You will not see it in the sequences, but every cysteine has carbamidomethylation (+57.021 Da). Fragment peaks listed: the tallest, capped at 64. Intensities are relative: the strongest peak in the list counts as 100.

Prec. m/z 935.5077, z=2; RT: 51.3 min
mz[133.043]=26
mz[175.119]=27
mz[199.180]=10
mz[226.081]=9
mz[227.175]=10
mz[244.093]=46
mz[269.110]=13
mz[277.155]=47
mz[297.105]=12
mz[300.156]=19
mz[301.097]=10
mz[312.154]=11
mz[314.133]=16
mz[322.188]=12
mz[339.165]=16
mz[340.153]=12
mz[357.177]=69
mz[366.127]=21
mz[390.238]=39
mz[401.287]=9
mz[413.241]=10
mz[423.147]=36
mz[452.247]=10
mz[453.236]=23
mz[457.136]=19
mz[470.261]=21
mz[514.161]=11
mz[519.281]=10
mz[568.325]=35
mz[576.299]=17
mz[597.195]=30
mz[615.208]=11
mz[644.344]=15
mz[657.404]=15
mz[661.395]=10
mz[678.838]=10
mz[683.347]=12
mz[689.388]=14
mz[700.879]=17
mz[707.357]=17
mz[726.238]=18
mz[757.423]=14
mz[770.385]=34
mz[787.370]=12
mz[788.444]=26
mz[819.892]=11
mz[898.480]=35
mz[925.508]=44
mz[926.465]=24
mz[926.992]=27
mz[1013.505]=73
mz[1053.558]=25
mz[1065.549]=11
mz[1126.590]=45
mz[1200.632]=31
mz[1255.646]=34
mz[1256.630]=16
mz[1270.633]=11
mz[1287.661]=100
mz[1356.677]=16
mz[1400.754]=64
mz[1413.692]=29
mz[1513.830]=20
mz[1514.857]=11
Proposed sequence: QDIIISFQHMQQLLR
Chance of being right: 0.99
PTMs: none
Error: +4.1 ppm
Observed mass: 1869.001 Da
Residues the ladder does not order: Q1-D2
Ion assignments: y1+ (175.119), y3+ (401.287), y5+ (657.404), y6+ (788.444), y7+ (925.508), y8+ (1053.558), y9+ (1200.632), y10+ (1287.661), y11+ (1400.754), y11++ (700.879), y12+ (1513.830), y12++ (757.423), b2+ (244.093), b3+ (357.177), b4+ (470.261), y10-NH3+ (1270.633), b2-H2O+ (226.081), b3-H2O+ (339.165), b3-NH3+ (340.153), b4-H2O+ (452.247), b4-NH3+ (453.236), parent-NH3++ (926.992), int. II-CO (199.180), int. II (227.175)

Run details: These are HCD spectra. These are synthetic peptides, not a digest.